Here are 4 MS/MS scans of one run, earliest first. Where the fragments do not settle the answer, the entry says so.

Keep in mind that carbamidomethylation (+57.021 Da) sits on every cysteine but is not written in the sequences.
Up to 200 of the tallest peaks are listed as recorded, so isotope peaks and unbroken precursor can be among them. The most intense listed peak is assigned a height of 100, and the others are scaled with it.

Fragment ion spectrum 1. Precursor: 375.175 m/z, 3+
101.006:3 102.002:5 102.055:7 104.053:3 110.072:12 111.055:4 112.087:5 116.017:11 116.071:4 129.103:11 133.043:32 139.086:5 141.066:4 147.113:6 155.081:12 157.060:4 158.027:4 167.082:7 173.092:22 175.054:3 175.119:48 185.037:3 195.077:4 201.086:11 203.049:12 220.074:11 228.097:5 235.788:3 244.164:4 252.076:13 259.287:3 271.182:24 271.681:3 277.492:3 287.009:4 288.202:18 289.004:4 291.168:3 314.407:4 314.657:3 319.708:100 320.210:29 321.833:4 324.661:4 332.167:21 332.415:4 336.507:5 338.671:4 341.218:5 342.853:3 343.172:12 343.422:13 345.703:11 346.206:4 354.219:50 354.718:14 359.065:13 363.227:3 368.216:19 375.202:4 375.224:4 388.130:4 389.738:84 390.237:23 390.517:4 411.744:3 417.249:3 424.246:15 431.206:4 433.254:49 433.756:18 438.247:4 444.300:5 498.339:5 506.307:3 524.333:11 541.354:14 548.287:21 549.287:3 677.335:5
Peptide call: CSAS(ph)PPLRR
Estimated confidence: 0.99
Could also be: nothing close
Modifications: phosphorylation on S4 | Formula: C42H75N16O16PS | Cleavages seen: 5 of 8 | Residues the ladder does not order: S2-S4, L7-R8
Matched peaks: 112.09 [R-NH3 immonium] | 133.04 [a1] | 175.12 [y1] | 220.07 [a2] | 271.18 [y4^2+] | 271.68 [y4^2+ isotope] | 319.71 [y5^2+] | 320.21 [y5^2+ isotope] | 321.83 [y8^3+] | 354.22 [y6-H3PO4^2+] | 354.72 [y6-H3PO4^2+ isotope] | 388.13 [b4-H3PO4] | 389.74 [y7-H3PO4^2+] | 390.24 [y7-H3PO4^2+ isotope] | 433.25 [y8-H3PO4^2+] | 433.76 [y8-H3PO4^2+ isotope] | 444.30 [y3] | 524.33 [y4-NH3] | 541.35 [y4]

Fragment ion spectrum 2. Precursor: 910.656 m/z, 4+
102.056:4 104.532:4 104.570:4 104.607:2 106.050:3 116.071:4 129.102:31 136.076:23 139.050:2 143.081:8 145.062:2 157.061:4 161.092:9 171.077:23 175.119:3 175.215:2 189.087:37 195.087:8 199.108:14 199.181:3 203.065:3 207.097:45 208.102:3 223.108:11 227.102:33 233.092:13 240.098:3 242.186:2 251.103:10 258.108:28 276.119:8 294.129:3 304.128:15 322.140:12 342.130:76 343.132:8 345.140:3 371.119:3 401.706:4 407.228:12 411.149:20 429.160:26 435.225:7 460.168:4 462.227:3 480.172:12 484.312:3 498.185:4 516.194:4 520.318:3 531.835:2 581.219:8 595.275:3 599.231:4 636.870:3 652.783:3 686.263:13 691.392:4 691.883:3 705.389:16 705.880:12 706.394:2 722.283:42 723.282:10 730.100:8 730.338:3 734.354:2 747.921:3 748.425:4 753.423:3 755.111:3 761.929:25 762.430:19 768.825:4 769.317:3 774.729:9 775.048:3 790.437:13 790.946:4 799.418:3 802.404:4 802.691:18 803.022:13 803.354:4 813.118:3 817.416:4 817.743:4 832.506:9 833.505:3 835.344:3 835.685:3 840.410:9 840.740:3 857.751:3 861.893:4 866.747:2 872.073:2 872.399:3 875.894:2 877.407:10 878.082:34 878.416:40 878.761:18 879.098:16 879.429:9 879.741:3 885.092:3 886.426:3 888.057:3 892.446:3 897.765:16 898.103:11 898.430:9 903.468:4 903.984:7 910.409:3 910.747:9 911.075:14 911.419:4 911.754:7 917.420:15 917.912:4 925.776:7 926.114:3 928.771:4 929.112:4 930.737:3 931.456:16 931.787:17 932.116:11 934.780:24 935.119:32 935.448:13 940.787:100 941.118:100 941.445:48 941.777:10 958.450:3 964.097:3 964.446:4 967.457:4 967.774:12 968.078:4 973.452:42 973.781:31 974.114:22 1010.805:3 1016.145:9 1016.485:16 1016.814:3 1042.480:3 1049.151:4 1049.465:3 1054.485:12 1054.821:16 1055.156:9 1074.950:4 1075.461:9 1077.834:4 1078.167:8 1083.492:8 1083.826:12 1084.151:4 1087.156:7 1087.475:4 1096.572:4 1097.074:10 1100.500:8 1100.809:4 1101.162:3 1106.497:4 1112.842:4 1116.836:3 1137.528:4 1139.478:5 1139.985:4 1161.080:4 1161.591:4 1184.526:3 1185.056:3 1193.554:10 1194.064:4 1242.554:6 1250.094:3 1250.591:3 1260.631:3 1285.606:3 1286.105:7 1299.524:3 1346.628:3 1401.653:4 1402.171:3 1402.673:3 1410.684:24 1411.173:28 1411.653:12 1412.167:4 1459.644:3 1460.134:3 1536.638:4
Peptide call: YSAILKRPGTQGHLGPEKEEEES(ph)DGEPEDSSTS
Estimated confidence: 0.90
Could also be: nothing close
Modifications: phosphorylation on S23 | Formula: C148H232N41O64P | Cleavages seen: 14 of 32 | Residues the ladder does not order: Y1-S2, L5-R7, P8-H13, P16-E20, S23-E26, P27-D29
Matched peaks: 102.06 [E immonium] | 106.05 [y1] | 136.08 [Y immonium] | 189.09 [y2-H2O] | 207.10 [y2] | 208.10 [y2 isotope] | 223.11 [a2] | 233.09 [b2-H2O] | 251.10 [b2] | 276.12 [y3-H2O] | 294.13 [y3] | 304.13 [b3-H2O] | 322.14 [b3] | 342.13 [int. PED] | 343.13 [int. PED isotope] | 407.23 [a4] | 429.16 [int. PEDS] | 435.23 [b4] | 516.19 [int. PEDSS] | 705.39 [b13^2+] | 722.28 [y7] | 723.28 [y7 isotope] | 753.42 [b14-NH3^2+] | 761.93 [b14^2+] | 762.43 [b14^2+ isotope] | 790.44 [b15^2+] | 817.42 [b22^3+] | 817.74 [b22^3+ isotope] | 832.51 [b7] | 833.51 [b7 isotope] | 973.45 [b26^3+] | 973.78 [b26^3+ isotope] | 974.11 [b26^3+ 2nd isotope] | 1087.16 [b29^3+] | 1096.57 [b20^2+] | 1410.68 [b26-H3PO4^2+]

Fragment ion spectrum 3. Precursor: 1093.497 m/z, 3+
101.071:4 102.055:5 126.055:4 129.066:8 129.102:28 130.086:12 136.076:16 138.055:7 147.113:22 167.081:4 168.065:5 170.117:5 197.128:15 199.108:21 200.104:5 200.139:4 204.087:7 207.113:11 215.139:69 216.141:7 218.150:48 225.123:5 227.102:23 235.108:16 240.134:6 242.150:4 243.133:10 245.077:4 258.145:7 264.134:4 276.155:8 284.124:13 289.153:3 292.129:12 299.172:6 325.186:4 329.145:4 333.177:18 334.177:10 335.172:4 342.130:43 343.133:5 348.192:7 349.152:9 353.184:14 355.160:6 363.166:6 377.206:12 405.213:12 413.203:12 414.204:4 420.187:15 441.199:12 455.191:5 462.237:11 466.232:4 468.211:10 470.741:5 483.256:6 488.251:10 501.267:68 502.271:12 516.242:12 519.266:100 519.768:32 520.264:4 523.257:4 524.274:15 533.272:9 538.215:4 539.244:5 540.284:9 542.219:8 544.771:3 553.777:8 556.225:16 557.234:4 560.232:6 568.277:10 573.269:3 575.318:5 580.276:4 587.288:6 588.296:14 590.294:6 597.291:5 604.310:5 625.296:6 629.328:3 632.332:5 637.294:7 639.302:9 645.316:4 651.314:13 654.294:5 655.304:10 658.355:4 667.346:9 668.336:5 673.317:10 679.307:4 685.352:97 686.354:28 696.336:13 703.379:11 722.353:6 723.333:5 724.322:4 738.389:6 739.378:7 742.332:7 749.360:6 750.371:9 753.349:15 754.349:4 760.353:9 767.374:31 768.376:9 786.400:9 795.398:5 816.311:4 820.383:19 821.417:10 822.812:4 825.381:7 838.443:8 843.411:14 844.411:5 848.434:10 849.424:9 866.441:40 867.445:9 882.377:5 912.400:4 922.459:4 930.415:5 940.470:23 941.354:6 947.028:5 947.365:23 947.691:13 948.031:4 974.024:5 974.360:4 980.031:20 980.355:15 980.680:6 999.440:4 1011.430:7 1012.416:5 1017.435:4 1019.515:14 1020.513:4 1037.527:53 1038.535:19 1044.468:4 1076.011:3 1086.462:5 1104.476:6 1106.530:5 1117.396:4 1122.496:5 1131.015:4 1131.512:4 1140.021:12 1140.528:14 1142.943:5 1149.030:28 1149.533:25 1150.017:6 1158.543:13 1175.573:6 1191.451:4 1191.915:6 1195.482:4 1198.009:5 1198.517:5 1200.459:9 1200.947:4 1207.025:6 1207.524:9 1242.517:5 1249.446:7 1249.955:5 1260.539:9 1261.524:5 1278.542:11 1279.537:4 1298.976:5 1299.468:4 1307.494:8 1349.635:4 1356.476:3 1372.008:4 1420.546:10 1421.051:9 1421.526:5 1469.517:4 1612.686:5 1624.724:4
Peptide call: AYLGYQAVPSGSSGSLSTSSSSS(ph)PPGTPSPADAK
Estimated confidence: 0.50
Could also be: AYLGYQAVPSGSSGSLSTSSS(ph)SSPPGTPSPADAK, probability 0.10; AYLGYQAVPSGSSGSLSTSS(ph)SSSPPGTPSPADAK, probability 0.05; AYLGYQAVPSGSSGSLSTS(ph)SSSSPPGTPSPADAK, probability 0.05
Matched peaks (best match): 101.07 [Q immonium] | 129.10 [y1-H2O] | 130.09 [y1-NH3] | 136.08 [Y immonium] | 147.11 [y1] | 197.13 [int. VP] | 199.11 [int. TP] | 200.10 [int. QA] | 200.14 [y2-H2O] | 207.11 [a2] | 218.15 [y2] | 235.11 [b2] | 240.13 [int. GSL-H2O] | 258.15 [int. GSL] | 264.13 [int. YQ-CO] | 284.12 [int. PAD] | 292.13 [int. YQ] | 299.17 [int. QAV] | 329.15 [int. PSGS] | 333.18 [y3] | 334.18 [int. YLG] | 348.19 [b3] | 349.15 [int. GYQ] | 353.18 [int. PPGT] | 355.16 [int. PADA] | 363.17 [int. YQA] | 405.21 [b4] | 420.19 [int. GYQA] | 462.24 [int. LGYQ] | 468.21 [int. PSPAD] | 470.74 [y10^2+] | 483.26 [y5-H2O] | 501.27 [y5] | 502.27 [y5 isotope] | 519.27 [y11^2+] | 519.77 [y11^2+ isotope] | 539.24 [int. PSPADA] | 540.28 [a5] | 553.78 [y12-H3PO4^2+] | 568.28 [b5] | 588.30 [y6] | 597.29 [y13-H3PO4^2+] | 667.35 [y7-H2O] | 668.34 [a6] | 679.31 [b6-NH3] | 685.35 [y7] | 686.35 [y7 isotope] | 696.34 [b6] | 739.38 [a7] | 749.36 [b7-H2O] | 767.37 [b7] | 768.38 [b7 isotope] | 786.40 [y8] | 838.44 [a8] | 848.43 [b8-H2O] | 866.44 [b8] | 867.45 [b8 isotope] | 922.46 [y10-H2O] | 940.47 [y10] | 999.44 [y21^2+] | 1019.52 [y11-H2O] | 1020.51 [y11-H2O isotope] | 1037.53 [y11] | 1038.54 [y11 isotope] | 1086.46 [y23^2+] | 1198.01 [y26-H2O^2+] | 1198.52 [y26-H2O^2+ isotope] | 1207.03 [y26^2+] | 1207.52 [y26^2+ isotope]

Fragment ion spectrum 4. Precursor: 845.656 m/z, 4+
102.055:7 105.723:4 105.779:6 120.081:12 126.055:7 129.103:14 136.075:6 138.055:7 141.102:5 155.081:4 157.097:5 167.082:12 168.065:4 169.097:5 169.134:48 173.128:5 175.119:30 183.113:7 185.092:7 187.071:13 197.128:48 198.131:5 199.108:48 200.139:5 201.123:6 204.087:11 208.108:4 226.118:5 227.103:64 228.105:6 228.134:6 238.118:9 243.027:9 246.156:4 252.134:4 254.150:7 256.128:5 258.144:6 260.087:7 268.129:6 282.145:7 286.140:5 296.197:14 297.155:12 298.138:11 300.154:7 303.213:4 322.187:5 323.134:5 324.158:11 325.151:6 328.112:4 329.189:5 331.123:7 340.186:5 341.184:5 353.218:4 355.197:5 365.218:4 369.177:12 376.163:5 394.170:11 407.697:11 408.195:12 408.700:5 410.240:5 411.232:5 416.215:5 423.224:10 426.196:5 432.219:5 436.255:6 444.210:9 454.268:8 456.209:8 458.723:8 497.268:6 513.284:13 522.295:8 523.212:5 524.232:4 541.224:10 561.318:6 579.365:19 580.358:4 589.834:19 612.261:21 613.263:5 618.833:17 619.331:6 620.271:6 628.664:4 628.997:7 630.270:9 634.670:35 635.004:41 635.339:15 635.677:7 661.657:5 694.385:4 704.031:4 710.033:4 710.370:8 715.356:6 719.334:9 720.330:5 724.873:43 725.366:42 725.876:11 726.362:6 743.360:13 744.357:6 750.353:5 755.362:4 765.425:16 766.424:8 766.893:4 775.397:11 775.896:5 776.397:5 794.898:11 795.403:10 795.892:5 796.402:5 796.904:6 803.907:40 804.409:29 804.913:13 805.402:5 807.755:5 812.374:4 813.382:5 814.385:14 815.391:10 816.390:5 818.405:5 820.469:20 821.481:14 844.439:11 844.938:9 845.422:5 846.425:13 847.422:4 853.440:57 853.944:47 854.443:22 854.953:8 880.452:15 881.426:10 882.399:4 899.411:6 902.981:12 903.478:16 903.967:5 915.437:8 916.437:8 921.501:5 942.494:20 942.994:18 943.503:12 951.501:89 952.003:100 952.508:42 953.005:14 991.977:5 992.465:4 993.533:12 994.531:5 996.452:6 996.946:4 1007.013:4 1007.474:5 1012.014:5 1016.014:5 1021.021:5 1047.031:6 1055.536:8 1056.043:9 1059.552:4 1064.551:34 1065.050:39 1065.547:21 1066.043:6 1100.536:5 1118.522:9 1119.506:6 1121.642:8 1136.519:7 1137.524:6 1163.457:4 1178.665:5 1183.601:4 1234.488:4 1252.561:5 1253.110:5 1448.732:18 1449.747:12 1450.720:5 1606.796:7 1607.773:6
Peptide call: EGLSGDALSS(ph)PSAPEPVVGTPDDKLDADYIKR
Estimated confidence: 0.70
Could also be: EGLSGDALS(ph)SPSAPEPVVGTPDDKLDADYIKR, probability 0.15; EGLSGDALSSPS(ph)APEPVVGTPDDKLDADYIKR, probability 0.10
Matched peaks (best match): 102.06 [a1] | 129.10 [int. VG-CO] | 136.08 [Y immonium] | 141.10 [int. AP-CO] | 157.10 [int. VG] | 167.08 [int. PS-H2O] | 169.10 [int. AP] | 169.13 [int. PV-CO] | 173.13 [int. LS-CO] | 175.12 [y1] | 183.11 [int. LS-H2O] | 185.09 [int. PS] | 187.07 [b2] | 197.13 [int. PV] | 198.13 [int. PV isotope] | 199.11 [int. TP] | 200.14 [y3-NH3^2+] | 201.12 [int. LS] | 227.10 [int. PE] | 228.11 [int. PE isotope] | 238.12 [int. PSA-H2O] | 256.13 [int. PSA] | 258.14 [int. GLS] | 260.09 [int. SGD] | 282.15 [b3-H2O] | 296.20 [int. PVV] | 298.14 [int. APE] | 300.15 [b3] | 303.21 [y2] | 324.16 [int. PEP] | 328.11 [int. PDD] | 331.12 [int. SGDA] | 353.22 [int. PVVG] | 355.20 [int. VGTP] | 369.18 [b4-H2O] | 416.22 [a5] | 423.22 [int. PEPV] | 426.20 [b5-H2O] | 432.22 [y7-NH3^2+] | 444.21 [b5] | 454.27 [int. PVVGT] | 456.21 [int. PDDK] | 497.27 [y8^2+] | 522.30 [int. PEPVV] | 541.22 [b6-H2O] | 561.32 [y9^2+] | 579.37 [y4] | 612.26 [b7-H2O] | 613.26 [b7-H2O isotope] | 618.83 [y10^2+] | 619.33 [y10^2+ isotope] | 630.27 [b7] | 634.67 [y17^3+] | 635.00 [y17^3+ isotope] | 635.34 [y17^3+ 2nd isotope] | 635.68 [y17^3+ 3rd isotope] | 694.39 [y5] | 710.03 [y19^3+] | 710.37 [y19^3+ isotope] | 724.87 [y12^2+] | 743.36 [b8] | 744.36 [b8 isotope] | 765.43 [y6] | 766.42 [y6 isotope] | 766.89 [y13-NH3^2+] | 775.40 [y13^2+] | 775.90 [y13^2+ isotope] | 776.40 [y13^2+ 2nd isotope] | 794.90 [y14-H2O^2+] | 795.40 [y14-H2O^2+ isotope] | 803.91 [y14^2+] | 804.41 [y14^2+ isotope] | 804.91 [y14^2+ 2nd isotope] | 812.37 [b9-H2O] | 853.44 [y15^2+] | 853.94 [y15^2+ isotope] | 854.44 [y15^2+ 2nd isotope] | 880.45 [y7] | 899.41 [b10-H3PO4] | 902.98 [y16^2+] | 903.48 [y16^2+ isotope] | 942.49 [y17-H2O^2+] | 942.99 [y17-H2O^2+ isotope] | 943.50 [y17-H2O^2+ 2nd isotope] | 951.50 [y17^2+] | 952.00 [y17^2+ isotope] | 952.51 [y17^2+ 2nd isotope] | 953.01 [y17^2+ 3rd isotope] | 993.53 [y8] | 994.53 [y8 isotope] | 996.45 [b11-H3PO4] | 1007.01 [y18-H2O^2+] | 1016.01 [y18^2+] | 1055.54 [y19-H2O^2+] | 1056.04 [y19-H2O^2+ isotope] | 1064.55 [y19^2+] | 1065.05 [y19^2+ isotope] | 1065.55 [y19^2+ 2nd isotope] | 1066.04 [y19^2+ 3rd isotope] | 1121.64 [y9] | 1163.46 [b12-H2O] | 1183.60 [y22-NH3^2+] | 1234.49 [b13-H2O] | 1448.73 [y12] | 1449.75 [y12 isotope] | 1606.80 [y14]

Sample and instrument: The sample was prepared from Homo sapiens. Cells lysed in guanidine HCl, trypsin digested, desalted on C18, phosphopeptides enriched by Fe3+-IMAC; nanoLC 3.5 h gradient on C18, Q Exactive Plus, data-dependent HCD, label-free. Enzyme: trypsin. The fragmentation method was HCD, and the measurements were made on Q Exactive Plus.